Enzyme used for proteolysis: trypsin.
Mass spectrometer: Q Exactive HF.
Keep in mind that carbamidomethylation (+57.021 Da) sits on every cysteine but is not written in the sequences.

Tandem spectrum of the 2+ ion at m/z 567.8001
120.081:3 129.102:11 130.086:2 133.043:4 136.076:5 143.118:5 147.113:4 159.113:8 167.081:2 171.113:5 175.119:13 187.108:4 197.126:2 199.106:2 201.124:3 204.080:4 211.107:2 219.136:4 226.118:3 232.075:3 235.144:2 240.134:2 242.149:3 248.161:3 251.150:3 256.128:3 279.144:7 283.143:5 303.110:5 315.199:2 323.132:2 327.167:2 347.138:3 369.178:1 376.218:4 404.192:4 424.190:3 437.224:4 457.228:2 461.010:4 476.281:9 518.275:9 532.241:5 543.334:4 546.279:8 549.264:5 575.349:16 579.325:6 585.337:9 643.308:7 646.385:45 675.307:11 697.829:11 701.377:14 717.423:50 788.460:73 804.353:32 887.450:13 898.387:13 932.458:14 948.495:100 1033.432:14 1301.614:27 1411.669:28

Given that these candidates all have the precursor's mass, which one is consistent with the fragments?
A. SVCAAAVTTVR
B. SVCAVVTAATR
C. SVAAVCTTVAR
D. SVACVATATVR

A, sequence SVCAAAVTTVR. Number of matched b and y ions: 9 for A, 6 for B, 3 for C and 4 for D.

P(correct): 99%
Matched peaks:
y1: 175.119
y4: 476.281
y5: 575.349
y6: 646.385
y7: 717.423
y8: 788.460
y9: 948.495
b2: 187.108
b3: 347.138
a2: 159.113
internal AV-CO: 143.118
internal AV: 171.113
internal VT: 201.124
internal CA-CO: 204.080
internal CA: 232.075
internal AAV: 242.149
internal CAA: 303.110
imm(C(cam)): 133.043